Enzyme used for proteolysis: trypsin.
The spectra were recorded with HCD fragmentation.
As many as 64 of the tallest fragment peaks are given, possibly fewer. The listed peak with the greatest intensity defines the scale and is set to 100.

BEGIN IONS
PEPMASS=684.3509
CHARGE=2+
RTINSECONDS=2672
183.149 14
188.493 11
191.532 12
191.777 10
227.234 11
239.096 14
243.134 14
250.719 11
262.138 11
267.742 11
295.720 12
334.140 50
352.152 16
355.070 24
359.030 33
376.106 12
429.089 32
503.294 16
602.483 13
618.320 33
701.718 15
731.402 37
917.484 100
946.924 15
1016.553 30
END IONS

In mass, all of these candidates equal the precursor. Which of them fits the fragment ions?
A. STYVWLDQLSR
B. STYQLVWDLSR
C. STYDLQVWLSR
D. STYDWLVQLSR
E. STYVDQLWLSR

Answer: A, STYVWLDQLSR. Tally of matched b and y ions: 6 for A, 2 for B, 2 for C, 3 for D and 3 for E.

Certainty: 0.99
Ion assignments: 334.140 (b3-18), 352.152 (b3), 503.294 (y4), 618.320 (y5), 731.402 (y6), 917.484 (y7), 1016.553 (y8)